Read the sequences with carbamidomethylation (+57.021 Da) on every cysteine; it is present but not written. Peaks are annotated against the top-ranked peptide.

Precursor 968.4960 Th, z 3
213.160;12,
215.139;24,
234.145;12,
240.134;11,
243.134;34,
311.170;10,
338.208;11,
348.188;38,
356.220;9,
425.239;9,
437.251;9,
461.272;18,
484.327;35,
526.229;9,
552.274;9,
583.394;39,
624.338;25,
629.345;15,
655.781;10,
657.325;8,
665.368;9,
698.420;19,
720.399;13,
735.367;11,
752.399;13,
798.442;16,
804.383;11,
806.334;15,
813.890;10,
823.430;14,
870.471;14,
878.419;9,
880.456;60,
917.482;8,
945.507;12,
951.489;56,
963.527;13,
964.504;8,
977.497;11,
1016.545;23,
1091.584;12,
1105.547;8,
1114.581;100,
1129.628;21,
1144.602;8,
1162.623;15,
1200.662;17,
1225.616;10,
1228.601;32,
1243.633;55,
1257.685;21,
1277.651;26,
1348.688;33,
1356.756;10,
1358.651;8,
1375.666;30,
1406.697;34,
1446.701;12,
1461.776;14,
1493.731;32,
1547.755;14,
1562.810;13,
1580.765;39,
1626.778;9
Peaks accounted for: y8 at 880.456, y9 at 951.489, y3 at 348.188, y11 at 1228.601, y12 at 1375.666, y5 at 624.338, b9 at 1016.545, b10 at 1129.628, b12 at 1257.685, y4 at 461.272, b11 at 1200.662, b7 at 798.442, b12^2 at 629.345, y7 at 823.430, y14 at 1547.755, y6 at 752.399, b14-H2O^2 at 720.399, y2 at 234.145, y13 at 1446.701, b8 at 945.507, b2 at 213.160, y6-NH3 at 735.367, b13 at 1356.756, y12-NH3 at 1358.651
ID: LVDDQKVFALAGVTAFNYAGAQYINSK (90%)
Modifications: none
Molecular formula: C133H203N33O40
Precursor error: -7.0 ppm
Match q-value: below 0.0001
Protein: Leu/Ile/Val/Thr-binding protein putative signal peptide (FRAAL1482, Q0RQN5)
Neutral mass: 2902.466 Da
Another precursor seems to contribute: ELLSSYEFPGDDVPVIR/2 at m/z 968.49, with b2 at 243.134, b3 at 356.220, y4 at 484.327, y5 at 583.394, y6 at 698.420, y8 at 870.471, y11 at 1243.633, y12 at 1406.697, y13 at 1493.731, y14 at 1580.765

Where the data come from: The origin of the sample is Frankia alni ACN14a. Conditions of this sample: strain: ACN14a. Protein digestion was performed with trypsin. The instrument was Q Exactive.